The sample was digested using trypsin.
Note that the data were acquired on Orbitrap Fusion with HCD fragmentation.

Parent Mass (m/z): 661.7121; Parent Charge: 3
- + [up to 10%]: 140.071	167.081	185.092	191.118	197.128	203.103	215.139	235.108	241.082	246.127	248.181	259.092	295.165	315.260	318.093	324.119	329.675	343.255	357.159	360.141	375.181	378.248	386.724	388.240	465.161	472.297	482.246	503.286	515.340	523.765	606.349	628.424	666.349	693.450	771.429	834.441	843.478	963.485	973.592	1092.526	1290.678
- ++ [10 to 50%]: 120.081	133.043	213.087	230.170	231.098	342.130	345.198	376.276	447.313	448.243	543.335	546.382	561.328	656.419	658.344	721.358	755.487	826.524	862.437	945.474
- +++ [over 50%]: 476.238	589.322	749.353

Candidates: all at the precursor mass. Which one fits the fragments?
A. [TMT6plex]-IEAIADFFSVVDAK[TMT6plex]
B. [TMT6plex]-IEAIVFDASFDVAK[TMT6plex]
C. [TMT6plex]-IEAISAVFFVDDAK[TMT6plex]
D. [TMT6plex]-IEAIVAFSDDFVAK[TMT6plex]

D = [TMT6plex]-IEAIVAFSDDFVAK[TMT6plex]. For the b and y ions, the match counts are 6 for A, 8 for B, 6 for C and 12 for D.

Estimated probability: 99%
Fragment annotation: imm(F) 120.081 | cleaved tag 230.170 | a1 315.260 | int. SDD 318.093 | b1 343.255 | y1 376.276 | y2 447.313 | int. FSDD 465.161 | b2 472.297 | a3 515.340 | b3 543.335 | y3 546.382 | a4 628.424 | b4 656.419 | y4 693.450 | b5 755.487 | b6 826.524 | b7 973.592 | b10 1290.678